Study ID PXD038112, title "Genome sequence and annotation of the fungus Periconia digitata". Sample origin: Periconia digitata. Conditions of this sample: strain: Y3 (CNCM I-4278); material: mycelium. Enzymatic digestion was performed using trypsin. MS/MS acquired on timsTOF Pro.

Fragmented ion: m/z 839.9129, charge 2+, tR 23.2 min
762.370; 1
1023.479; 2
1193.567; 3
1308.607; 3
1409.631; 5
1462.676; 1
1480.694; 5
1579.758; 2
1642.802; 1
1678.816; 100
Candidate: VVATDGLDFEEAERK
Est. probability: 90%
PTMs: none
Molecular formula: C72H115N19O27
Calculated mass: 1677.8210 Da
Error: -5.8 ppm
Share of listed intensity explained: 17%
Bond coverage: 6 of 14
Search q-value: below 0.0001
Observed mass: 1677.811 Da
Order not shown by the fragments: G6-L7, D8-K15
Explained peaks: 1023.479 -> y8, 1193.567 -> y10, 1308.607 -> y11, 1409.631 -> y12, 1462.676 -> y13-H2O, 1480.694 -> y13, 1579.758 -> y14